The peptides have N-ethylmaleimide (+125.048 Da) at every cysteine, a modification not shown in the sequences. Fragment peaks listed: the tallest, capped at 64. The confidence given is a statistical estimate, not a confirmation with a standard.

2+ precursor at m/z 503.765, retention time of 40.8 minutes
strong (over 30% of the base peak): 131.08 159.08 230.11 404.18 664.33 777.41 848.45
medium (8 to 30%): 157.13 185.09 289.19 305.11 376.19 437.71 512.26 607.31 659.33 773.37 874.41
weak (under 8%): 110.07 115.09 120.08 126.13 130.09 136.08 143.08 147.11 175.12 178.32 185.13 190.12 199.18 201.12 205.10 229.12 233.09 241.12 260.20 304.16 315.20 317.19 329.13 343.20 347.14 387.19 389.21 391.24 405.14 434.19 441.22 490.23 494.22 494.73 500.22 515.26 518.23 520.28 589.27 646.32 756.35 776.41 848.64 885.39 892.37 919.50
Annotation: 115.09 AA-CO internal | 130.09 y1-NH3 | 131.08 a2 | 143.08 AA internal | 147.11 y1 | 157.13 AL-CO internal | 159.08 b2 | 185.13 AL internal | 230.11 b3 | 260.20 y2 | 304.16 y5^2 | 315.20 a4 | 343.20 b4 | 387.19 LGSE internal | 389.21 y7^2 | 391.24 y3 | 405.14 GSEM internal | 520.28 y4 | 607.31 y5 | 646.32 y6-H2O | 664.33 y6 | 777.41 y7 | 848.45 y8 | 919.50 y9
Hits:
1. SAALGSEMIK 99%
Mods: none
Elemental formula: C42H75N11O15S
Theoretical neutral mass: 1005.5165 Da
Cleavages seen: 9 of 9
Precursor neutral mass: 1005.515 Da
Residues the ladder does not order: none

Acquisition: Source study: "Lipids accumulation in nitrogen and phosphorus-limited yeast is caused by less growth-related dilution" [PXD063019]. The study covers Yarrowia lipolytica and Rhodotorula toruloides. Conditions of this sample: strain: IFO0880; material: cells; method: label-free data-dependent acquisition, Orbitrap Fusion Lumos. Proteolytic enzyme: trypsin. The method of fragmentation was HCD.